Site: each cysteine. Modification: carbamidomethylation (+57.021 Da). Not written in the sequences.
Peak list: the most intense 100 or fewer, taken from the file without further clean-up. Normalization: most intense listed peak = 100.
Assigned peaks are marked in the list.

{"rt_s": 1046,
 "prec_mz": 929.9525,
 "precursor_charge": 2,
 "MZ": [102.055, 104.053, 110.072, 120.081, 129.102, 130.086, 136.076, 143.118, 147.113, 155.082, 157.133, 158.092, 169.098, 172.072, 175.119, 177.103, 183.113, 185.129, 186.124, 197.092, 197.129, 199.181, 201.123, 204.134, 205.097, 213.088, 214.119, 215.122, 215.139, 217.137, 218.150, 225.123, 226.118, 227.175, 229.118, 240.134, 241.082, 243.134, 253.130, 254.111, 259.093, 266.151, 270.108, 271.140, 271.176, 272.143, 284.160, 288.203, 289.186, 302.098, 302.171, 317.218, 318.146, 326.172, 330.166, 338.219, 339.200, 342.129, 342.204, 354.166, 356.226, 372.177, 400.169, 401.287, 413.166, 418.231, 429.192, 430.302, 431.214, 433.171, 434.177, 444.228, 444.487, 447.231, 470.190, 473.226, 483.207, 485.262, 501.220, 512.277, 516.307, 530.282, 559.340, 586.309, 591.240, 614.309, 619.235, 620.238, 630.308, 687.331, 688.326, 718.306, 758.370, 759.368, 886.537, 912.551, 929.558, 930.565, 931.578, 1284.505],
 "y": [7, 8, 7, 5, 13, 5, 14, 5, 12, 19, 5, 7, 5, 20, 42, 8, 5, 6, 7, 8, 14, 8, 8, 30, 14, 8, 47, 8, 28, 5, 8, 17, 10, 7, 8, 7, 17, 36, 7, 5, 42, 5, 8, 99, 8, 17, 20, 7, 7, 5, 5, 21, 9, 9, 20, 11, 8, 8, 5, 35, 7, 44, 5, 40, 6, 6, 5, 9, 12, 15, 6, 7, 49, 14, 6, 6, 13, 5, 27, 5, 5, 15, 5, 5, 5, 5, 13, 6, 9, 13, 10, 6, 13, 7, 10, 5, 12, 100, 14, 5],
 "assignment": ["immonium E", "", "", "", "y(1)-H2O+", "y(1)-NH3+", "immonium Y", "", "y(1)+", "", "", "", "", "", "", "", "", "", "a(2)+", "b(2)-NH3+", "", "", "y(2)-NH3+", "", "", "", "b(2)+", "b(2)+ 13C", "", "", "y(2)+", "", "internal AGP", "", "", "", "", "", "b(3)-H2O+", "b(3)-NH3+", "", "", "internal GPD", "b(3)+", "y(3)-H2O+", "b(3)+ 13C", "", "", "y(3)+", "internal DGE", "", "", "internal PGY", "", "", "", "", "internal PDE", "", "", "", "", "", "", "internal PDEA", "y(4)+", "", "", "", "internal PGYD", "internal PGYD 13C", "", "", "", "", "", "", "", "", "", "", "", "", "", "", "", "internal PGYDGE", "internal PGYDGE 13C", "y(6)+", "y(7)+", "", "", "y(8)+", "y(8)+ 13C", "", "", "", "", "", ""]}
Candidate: VNGIPGYDGEVAGPDEAAK (prob. 0.99)
PTMs: none; Molecular formula: C80H123N21O30; Calculated mass: 1857.8745 Da; Cleavages seen: 9 of 18; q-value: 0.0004; Measured neutral mass: 1857.890 Da; Order not shown by the fragments: V1-N2, I4-V11, P14-D15

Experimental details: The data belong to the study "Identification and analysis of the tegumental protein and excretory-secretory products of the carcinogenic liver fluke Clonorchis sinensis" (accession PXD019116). The study covers Rattus norvegicus and Clonorchis sinensis. The sample: time: adult stage. Cleavage enzyme: trypsin. Instrument for these spectra: LTQ Orbitrap Elite.